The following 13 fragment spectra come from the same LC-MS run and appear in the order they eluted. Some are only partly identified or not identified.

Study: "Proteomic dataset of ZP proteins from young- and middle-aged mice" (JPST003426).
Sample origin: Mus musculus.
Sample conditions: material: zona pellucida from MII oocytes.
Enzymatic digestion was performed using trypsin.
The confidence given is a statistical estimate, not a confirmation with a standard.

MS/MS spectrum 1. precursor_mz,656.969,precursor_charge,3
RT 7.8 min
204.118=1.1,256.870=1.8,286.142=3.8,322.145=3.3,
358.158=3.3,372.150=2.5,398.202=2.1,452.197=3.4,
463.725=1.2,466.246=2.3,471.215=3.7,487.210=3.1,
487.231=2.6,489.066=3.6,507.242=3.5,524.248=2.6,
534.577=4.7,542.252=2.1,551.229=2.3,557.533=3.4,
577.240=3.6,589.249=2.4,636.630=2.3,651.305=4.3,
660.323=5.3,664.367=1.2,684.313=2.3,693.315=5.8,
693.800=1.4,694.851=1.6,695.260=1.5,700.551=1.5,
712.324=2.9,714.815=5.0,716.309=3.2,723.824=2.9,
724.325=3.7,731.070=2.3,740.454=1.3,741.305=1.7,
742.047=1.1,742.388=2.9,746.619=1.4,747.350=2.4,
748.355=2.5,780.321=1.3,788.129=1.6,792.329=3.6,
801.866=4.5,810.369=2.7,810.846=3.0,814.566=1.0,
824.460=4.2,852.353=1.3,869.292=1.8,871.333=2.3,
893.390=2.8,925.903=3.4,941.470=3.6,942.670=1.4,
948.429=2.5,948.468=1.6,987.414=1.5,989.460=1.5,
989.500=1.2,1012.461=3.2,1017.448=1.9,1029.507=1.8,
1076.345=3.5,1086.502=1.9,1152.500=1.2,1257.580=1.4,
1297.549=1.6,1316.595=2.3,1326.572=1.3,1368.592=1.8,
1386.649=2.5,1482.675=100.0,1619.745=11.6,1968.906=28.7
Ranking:
1. TTFHPAGSSAAH[Carbamidomethyl]SGHYQR	likely
Interpreted peaks: 322.145 [y5-NH3(2+)]; 466.246 [y3]; 471.215 [y7(2+)]; 487.231 [b4]; 542.252 [y9(2+)]; 651.305 [parent-NH3(3+)]; 660.323 [y5]; 684.313 [y13-H2O(2+)]; 693.315 [y13(2+)]; 747.350 [y6]; 801.866 [y15-NH3(2+)]; 810.369 [y15(2+)]; 925.903 [y17-NH3(2+)]; 1012.461 [y8]; 1257.580 [y11]; 1297.549 [y12-NH3]; 1368.592 [y13-NH3]; 1482.675 [y14]; 1619.745 [y15]; 1968.906 [parent]

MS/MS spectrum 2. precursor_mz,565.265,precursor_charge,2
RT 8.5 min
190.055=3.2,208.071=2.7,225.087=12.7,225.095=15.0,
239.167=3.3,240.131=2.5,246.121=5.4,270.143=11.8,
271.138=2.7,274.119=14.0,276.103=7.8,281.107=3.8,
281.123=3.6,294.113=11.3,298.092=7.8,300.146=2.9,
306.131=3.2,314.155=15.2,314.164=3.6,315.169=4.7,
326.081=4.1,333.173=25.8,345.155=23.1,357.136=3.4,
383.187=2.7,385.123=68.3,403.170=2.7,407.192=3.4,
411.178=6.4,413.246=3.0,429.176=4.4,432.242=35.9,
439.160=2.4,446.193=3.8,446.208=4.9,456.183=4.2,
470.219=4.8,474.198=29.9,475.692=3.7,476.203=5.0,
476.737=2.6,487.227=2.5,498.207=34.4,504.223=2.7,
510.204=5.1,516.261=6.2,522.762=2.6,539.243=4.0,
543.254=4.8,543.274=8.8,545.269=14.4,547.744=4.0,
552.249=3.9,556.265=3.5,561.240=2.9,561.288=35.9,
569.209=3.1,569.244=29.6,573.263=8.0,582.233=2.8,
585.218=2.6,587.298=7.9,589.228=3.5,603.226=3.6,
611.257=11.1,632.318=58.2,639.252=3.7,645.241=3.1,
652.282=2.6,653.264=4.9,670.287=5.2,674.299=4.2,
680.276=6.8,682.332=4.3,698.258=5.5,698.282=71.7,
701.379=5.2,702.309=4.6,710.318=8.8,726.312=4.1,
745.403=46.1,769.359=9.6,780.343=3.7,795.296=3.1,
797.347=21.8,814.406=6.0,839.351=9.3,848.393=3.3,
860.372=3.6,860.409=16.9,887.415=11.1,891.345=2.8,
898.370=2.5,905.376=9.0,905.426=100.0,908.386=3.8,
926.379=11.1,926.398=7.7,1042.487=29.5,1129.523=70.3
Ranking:
1. SHC[Carbamidomethyl]IAEVEK[Carbamidomethyl]	toss-up
2. SHC[Carbamidomethyl]IAEVE[Carbamidomethyl]K	long shot
These differ only in where the modification sits.
Interpreted peaks under the best match: 225.095 [b2]; 274.119 [C[Carbamidomethyl]I internal]; 298.092 [HC[Carbamidomethyl] internal]; 315.169 [y2-H2O]; 333.173 [y2]; 345.155 [C[Carbamidomethyl]IA internal]; 357.136 [a3]; 385.123 [b3]; 411.178 [HC[Carbamidomethyl]I internal]; 432.242 [y3]; 474.198 [C[Carbamidomethyl]IAE internal]; 498.207 [b4]; 543.274 [y4-H2O]; 556.265 [parent-H2O(2+)]; 561.288 [y4]; 569.244 [b5]; 632.318 [y5]; 670.287 [a6]; 680.276 [b6-H2O]; 698.282 [b6]; 745.403 [y6]; 769.359 [a7]; 797.347 [b7]; 887.415 [y7-H2O]; 905.426 [y7]; 908.386 [b8-H2O]; 926.398 [b8]; 1042.487 [y8]; 1129.523 [parent]

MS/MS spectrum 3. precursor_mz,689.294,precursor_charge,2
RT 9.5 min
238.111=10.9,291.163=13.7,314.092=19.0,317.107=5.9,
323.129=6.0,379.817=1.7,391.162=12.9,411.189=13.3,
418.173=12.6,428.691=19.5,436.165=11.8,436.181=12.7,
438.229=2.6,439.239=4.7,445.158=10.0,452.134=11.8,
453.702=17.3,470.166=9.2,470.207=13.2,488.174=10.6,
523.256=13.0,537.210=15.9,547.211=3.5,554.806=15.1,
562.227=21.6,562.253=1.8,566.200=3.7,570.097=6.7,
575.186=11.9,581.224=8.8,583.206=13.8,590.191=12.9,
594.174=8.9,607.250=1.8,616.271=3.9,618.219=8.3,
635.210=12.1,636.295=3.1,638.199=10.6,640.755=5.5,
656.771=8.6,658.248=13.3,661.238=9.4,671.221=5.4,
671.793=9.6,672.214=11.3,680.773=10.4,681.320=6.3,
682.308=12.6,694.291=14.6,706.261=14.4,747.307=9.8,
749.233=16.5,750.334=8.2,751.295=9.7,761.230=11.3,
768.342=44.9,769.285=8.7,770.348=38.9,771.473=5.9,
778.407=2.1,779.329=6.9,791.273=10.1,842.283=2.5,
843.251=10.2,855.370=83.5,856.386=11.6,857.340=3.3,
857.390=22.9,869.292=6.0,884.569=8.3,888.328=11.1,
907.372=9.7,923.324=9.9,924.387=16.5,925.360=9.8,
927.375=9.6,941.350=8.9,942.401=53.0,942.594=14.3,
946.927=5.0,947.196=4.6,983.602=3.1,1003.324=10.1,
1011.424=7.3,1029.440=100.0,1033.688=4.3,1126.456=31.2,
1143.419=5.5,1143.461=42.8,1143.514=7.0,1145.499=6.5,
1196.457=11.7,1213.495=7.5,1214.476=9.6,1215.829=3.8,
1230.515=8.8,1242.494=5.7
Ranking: no reliable match

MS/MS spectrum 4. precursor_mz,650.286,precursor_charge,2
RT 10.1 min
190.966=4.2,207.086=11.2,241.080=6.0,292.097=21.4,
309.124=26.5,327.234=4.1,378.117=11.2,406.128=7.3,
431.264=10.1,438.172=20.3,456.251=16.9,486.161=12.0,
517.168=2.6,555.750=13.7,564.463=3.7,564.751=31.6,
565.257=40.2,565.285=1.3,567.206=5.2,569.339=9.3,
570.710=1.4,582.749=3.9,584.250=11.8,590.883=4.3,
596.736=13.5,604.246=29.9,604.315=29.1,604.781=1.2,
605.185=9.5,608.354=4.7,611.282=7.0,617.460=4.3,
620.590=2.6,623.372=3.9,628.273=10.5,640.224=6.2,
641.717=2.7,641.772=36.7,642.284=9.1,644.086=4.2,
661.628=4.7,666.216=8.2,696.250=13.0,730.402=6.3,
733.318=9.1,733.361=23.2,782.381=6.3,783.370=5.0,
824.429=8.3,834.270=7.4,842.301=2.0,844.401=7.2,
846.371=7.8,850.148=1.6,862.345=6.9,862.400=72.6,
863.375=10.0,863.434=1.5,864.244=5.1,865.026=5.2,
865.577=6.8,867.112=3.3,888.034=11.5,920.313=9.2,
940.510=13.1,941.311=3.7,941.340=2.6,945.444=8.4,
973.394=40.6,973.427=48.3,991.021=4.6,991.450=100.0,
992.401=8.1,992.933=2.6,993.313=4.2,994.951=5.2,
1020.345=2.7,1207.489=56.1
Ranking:
1. [Carbamidomethyl]-NHEEEMNALR	toss-up
2. NH[Carbamidomethyl]EEEMNALR	long shot
These differ only in where the modification sits.
Interpreted peaks under the best match: 292.097 [b2-NH3]; 309.124 [b2]; 438.172 [b3]; 456.251 [y4-NH3]; 555.750 [y9-H2O(2+)]; 564.751 [y9(2+)]; 565.257 [y9(2+)+i]; 567.206 [b4]; 604.315 [y5]; 641.772 [parent-NH3(2+)]; 696.250 [b5]; 733.361 [y6]; 844.401 [y7-H2O]; 862.400 [y7]; 941.340 [b7]; 973.427 [y8-H2O]; 991.450 [y8]

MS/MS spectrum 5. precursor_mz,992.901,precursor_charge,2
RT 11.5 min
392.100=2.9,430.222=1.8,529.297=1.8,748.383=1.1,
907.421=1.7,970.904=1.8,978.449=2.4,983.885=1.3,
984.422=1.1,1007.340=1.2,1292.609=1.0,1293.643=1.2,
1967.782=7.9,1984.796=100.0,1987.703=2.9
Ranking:
1. C[Carbamidomethyl]C[Carbamidomethyl]AADDKE[Carbamidomethyl]AC[Carbamidomethyl]FAVEGPK	long shot
2. C[Carbamidomethyl]C[Carbamidomethyl]AADDK[Carbamidomethyl]EAC[Carbamidomethyl]FAVEGPK	long shot
These differ only in where the modification sits.
Interpreted peaks under the best match: 392.100 [b3]; 430.222 [y4]; 907.421 [y8]; 978.449 [y9]; 983.885 [parent-H2O(2+)]; 1007.340 [b8]; 1292.609 [y11]; 1984.796 [parent]

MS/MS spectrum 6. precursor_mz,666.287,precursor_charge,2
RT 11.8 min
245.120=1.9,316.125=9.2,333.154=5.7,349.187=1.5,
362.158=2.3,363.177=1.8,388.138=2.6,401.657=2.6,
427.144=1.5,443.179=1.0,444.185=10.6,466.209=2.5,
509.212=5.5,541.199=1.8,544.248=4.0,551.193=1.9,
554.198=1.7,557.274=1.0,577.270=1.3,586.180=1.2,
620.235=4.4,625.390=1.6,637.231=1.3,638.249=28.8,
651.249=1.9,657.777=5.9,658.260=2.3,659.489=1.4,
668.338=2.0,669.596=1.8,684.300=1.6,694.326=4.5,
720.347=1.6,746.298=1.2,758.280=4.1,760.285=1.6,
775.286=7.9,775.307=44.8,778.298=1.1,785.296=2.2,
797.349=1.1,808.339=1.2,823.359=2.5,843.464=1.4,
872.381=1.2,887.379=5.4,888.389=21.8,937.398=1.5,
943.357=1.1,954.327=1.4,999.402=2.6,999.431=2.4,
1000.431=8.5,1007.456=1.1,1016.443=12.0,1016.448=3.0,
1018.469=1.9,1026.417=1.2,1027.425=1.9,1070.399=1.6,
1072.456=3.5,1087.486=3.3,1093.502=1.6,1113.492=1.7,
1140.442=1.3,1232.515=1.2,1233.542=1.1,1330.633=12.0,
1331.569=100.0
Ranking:
1. FN[Ammonia-loss]AQLHEC[Carbamidomethyl]SSR	likely
Interpreted peaks: 245.120 [y2-NH3]; 316.125 [b3]; 349.187 [y3]; 444.185 [b4]; 509.212 [y4]; 544.248 [y9(2+)]; 557.274 [b5]; 620.235 [y5-H2O]; 638.249 [y5]; 657.777 [parent-NH3(2+)]; 694.326 [b6]; 758.280 [y6-NH3]; 775.307 [y6]; 823.359 [b7]; 888.389 [y7]; 999.431 [y8-NH3]; 1016.448 [y8]; 1087.486 [y9]; 1140.442 [b10-NH3]; 1331.569 [parent]

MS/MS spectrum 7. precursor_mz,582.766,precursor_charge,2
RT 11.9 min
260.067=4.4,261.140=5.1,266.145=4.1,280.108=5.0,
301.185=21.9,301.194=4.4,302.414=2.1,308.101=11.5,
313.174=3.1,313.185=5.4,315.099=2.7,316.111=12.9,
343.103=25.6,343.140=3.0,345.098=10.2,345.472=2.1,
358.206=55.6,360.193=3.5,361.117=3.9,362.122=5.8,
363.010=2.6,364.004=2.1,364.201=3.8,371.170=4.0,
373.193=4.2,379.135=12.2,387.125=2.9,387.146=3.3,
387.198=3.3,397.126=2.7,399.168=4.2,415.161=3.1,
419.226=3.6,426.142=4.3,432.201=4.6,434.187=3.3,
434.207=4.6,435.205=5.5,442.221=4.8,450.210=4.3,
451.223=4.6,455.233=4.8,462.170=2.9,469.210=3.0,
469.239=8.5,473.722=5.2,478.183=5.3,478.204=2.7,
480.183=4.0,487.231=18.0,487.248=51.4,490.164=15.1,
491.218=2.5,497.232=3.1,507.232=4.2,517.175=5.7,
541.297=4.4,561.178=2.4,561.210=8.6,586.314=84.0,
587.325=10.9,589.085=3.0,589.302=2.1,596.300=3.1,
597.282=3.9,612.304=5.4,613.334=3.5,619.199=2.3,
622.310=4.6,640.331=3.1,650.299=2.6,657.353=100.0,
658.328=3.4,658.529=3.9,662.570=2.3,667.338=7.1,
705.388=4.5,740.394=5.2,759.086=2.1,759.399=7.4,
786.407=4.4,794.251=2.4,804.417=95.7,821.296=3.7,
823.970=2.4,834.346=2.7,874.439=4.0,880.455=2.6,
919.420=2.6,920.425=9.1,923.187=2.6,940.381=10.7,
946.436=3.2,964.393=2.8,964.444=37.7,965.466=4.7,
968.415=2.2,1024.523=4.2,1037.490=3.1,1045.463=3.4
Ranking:
1. EAC[Carbamidomethyl]FAVEGPK[Carbamidomethyl]	toss-up
2. EAC[Carbamidomethyl]FAVE[Carbamidomethyl]GPK	long shot
These differ only in where the modification sits.
Interpreted peaks under the best match: 301.185 [y2]; 343.103 [b3-H2O]; 358.206 [y3]; 361.117 [b3]; 469.239 [y4-H2O]; 473.722 [y8-H2O(2+)]; 487.248 [y4]; 561.210 [b5-H2O]; 586.314 [y5]; 640.331 [y6-NH3]; 657.353 [y6]; 786.407 [y7-H2O]; 804.417 [y7]; 946.436 [y8-H2O]; 964.444 [y8]

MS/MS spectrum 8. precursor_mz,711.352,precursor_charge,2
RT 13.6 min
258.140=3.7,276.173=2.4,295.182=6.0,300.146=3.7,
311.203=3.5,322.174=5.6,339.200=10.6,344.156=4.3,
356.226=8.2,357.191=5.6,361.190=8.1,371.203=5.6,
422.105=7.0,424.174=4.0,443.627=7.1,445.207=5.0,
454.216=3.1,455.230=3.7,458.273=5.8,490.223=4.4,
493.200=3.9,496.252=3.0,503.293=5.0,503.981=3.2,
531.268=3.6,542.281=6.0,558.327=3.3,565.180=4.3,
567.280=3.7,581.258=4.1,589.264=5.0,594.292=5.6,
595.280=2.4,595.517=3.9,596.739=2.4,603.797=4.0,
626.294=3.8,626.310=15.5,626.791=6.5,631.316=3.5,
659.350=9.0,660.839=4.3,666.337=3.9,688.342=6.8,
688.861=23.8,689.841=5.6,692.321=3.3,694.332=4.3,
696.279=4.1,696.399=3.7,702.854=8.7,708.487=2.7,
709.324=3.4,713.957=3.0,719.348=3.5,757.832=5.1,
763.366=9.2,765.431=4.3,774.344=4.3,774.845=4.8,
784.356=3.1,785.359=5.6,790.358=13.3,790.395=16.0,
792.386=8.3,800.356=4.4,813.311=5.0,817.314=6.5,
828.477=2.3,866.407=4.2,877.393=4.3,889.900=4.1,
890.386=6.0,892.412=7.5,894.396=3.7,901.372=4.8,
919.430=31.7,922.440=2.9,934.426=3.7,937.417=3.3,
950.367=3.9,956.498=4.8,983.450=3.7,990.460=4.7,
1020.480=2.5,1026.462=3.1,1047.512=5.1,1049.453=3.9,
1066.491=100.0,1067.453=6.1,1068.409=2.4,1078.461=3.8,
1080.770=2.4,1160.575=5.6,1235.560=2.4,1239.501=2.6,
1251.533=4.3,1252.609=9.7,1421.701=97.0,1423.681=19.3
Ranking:
1. IK[Glutaryl]FEMEQNLR	very likely
Molecular formula: C62H100N16O20S; Explained intensity: 26%; Residues whose order the peaks leave open: I1-K2, N8-R10
Interpreted peaks: 503.293 [b3]; 659.350 [y5]; 702.854 [parent-NH3(2+)]; 763.366 [b5]; 790.395 [y6]; 892.412 [b6]; 919.430 [y7]; 1020.480 [b7]; 1049.453 [y8-NH3]; 1066.491 [y8]

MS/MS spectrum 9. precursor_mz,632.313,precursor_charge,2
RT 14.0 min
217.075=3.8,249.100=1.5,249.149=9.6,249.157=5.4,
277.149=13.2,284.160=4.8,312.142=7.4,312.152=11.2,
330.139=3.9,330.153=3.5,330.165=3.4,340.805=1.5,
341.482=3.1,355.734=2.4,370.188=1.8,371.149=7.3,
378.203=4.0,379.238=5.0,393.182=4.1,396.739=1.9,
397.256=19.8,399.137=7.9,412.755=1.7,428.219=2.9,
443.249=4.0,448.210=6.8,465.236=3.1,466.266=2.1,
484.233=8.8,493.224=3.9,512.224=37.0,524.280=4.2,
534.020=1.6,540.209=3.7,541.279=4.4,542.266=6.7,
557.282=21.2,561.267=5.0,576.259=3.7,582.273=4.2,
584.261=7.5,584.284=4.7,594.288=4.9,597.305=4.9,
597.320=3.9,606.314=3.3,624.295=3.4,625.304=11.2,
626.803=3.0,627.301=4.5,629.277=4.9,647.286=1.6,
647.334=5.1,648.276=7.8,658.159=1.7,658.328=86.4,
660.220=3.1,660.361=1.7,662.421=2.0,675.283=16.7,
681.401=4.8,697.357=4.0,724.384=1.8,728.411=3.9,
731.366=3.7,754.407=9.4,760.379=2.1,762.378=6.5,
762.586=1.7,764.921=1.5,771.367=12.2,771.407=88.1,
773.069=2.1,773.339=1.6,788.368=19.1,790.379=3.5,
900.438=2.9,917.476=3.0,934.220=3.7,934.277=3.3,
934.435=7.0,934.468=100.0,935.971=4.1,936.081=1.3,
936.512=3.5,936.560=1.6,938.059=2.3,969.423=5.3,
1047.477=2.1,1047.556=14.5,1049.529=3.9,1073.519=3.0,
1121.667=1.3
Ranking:
1. N[Deamidated]TLYITC[Carbamidomethyl]HLK	very likely
Molecular formula: C56H90N14O17S; Explained intensity: 52%; Residues whose order the peaks leave open: N1-T2, H8-K10
Interpreted peaks: 312.152 [b3-H2O]; 330.165 [b3]; 397.256 [y3]; 493.224 [b4]; 512.224 [ITC[Carbamidomethyl]H internal]; 524.280 [y8(2+)]; 557.282 [y4]; 606.314 [b5]; 658.328 [y5]; 771.407 [y6]; 934.468 [y7]; 1047.556 [y8]

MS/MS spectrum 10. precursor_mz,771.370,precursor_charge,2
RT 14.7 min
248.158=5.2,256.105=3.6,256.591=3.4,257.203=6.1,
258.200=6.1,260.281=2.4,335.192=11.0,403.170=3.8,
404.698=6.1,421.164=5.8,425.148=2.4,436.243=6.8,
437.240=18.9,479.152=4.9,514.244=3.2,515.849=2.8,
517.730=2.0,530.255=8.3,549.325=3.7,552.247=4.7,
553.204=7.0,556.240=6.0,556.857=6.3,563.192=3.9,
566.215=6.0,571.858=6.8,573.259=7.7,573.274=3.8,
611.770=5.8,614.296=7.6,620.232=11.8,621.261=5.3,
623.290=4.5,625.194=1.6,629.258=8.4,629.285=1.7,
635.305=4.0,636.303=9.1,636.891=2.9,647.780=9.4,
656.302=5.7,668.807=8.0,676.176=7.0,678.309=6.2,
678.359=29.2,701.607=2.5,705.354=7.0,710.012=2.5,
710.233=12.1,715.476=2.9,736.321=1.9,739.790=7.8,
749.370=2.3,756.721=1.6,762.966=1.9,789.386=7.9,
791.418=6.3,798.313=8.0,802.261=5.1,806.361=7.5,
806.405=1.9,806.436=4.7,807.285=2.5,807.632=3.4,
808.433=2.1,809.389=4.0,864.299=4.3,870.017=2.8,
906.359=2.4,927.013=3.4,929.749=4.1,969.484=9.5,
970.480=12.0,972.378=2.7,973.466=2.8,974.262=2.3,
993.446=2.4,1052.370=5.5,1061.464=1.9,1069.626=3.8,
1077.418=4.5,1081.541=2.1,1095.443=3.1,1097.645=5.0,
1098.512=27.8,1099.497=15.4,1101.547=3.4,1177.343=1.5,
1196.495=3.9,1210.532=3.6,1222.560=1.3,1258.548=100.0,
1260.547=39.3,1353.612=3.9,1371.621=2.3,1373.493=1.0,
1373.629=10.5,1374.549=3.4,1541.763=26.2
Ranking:
1. [Carbamidomethyl]-LLC[Carbamidomethyl]EYQELTSTK	likely
Interpreted peaks: 248.158 [y2]; 335.192 [y3]; 436.243 [y4]; 549.325 [y5]; 573.274 [b4]; 621.261 [y10-NH3(2+)]; 678.359 [y6]; 736.321 [b5]; 789.386 [y7-NH3]; 806.436 [y7]; 969.484 [y8]; 993.446 [b7]; 1098.512 [y9]; 1258.548 [y10]; 1353.612 [y11-H2O]; 1371.621 [y11]

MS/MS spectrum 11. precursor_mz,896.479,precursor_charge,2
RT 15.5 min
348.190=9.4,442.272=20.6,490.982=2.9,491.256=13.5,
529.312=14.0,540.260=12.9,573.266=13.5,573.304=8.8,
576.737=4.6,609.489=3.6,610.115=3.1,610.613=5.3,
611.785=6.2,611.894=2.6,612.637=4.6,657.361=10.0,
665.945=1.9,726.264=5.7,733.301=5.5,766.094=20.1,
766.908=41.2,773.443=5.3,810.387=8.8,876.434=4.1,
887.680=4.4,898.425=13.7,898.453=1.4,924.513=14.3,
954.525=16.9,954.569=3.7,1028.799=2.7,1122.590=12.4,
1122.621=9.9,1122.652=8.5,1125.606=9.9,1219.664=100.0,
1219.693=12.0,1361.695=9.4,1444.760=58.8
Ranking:
1. IFSPQPPAPVTQSGPLR	very likely
Molecular formula: C82H130N22O23; Explained intensity: 23%; Specificity: one end was not made by the enzyme; Residues whose order the peaks leave open: I1-S3, P4-Q5, P7-A8, P9-T11, G14-R17
Interpreted peaks: 348.190 [b3]; 442.272 [y4]; 491.256 [PQPPA internal]; 529.312 [y5]; 573.304 [b5]; 657.361 [y6]; 954.525 [y9]; 1122.621 [y11]; 1219.693 [y12]

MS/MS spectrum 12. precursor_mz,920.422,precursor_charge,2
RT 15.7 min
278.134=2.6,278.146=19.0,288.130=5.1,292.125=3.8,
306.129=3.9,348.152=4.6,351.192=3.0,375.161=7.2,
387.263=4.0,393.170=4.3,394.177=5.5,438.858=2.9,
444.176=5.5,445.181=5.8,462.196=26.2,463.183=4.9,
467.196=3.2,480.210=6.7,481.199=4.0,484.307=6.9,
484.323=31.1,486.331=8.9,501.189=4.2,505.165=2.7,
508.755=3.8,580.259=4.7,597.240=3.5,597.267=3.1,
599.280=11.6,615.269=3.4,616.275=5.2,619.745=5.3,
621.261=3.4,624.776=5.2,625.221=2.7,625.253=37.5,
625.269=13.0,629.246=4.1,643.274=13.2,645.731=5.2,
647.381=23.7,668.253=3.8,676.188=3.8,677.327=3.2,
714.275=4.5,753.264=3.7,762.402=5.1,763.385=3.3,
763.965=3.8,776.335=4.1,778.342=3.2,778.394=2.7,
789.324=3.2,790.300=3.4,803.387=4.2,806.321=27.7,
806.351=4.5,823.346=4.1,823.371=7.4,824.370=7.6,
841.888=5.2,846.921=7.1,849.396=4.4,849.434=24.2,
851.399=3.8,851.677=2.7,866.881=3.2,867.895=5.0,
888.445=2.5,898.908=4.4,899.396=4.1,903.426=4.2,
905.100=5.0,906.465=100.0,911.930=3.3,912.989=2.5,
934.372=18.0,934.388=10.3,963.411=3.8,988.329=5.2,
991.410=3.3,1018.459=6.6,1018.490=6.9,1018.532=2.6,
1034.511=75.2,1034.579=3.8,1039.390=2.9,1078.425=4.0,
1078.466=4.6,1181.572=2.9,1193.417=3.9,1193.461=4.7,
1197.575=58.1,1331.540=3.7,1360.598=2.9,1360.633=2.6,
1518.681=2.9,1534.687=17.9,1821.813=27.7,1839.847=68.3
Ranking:
1. [Carbamidomethyl]-TFSSYYQGSDYPLVR	likely
Interpreted peaks: 278.146 [a2]; 288.130 [b2-H2O]; 292.125 [YQ internal]; 375.161 [b3-H2O]; 387.263 [y3]; 393.170 [b3]; 462.196 [b4-H2O]; 480.210 [b4]; 484.323 [y4]; 501.189 [SSYY internal]; 508.755 [y9-H2O(2+)]; 599.280 [y10(2+)]; 615.269 [a5]; 625.269 [b5-H2O]; 643.274 [b5]; 647.381 [y5]; 762.402 [y6]; 806.321 [b6]; 849.434 [y7]; 888.445 [y8-H2O]; 906.465 [y8]; 911.930 [parent-NH3(2+)]; 934.388 [b7]; 963.411 [a8]; 991.410 [b8]; 1034.511 [y9]; 1078.466 [b9]; 1193.461 [b10]; 1197.575 [y10]; 1360.633 [y11]; 1534.687 [y13]

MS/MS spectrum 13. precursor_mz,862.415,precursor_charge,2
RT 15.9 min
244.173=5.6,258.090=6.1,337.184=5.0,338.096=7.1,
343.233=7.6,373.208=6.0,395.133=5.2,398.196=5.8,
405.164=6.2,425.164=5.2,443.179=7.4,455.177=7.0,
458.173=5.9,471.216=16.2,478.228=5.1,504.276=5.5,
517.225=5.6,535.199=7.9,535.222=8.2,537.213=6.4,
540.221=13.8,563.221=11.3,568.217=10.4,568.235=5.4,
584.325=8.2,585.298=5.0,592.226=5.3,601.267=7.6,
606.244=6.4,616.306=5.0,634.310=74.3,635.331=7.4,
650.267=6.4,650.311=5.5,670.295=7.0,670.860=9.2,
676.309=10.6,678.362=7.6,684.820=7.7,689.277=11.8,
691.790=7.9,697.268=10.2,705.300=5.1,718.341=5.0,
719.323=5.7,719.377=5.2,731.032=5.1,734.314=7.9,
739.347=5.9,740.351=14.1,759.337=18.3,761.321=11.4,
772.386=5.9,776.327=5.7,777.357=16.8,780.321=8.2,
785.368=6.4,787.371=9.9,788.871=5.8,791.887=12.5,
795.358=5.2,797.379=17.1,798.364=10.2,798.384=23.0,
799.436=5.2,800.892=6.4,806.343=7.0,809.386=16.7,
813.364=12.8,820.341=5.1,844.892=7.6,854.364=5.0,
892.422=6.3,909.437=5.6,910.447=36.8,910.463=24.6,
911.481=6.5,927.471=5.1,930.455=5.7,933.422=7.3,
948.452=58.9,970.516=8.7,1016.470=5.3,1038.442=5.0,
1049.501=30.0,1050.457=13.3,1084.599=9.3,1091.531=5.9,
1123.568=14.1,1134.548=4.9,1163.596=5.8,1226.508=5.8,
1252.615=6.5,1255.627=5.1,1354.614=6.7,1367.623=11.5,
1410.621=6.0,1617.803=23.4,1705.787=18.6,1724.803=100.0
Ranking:
1. NLQDENVLYPEFNK isolated at M+1	very likely
Molecular formula: C77H115N19O26; Explained intensity: 25%; Residues whose order the peaks leave open: N1-Q3, N6-V7, P10-K14
Interpreted peaks: 471.216 [b4]; 616.306 [y5-H2O]; 634.310 [y5]; 697.268 [b6-NH3]; 739.347 [y12-H2O(2+)]; 785.368 [a7]; 795.358 [b7-H2O]; 797.379 [y6]; 798.384 [y6+i]; 813.364 [b7]; 909.437 [b8-NH3]; 910.447 [b8-NH3+i]; 910.463 [y7]; 1123.568 [y9]; 1252.615 [y10]; 1367.623 [y11]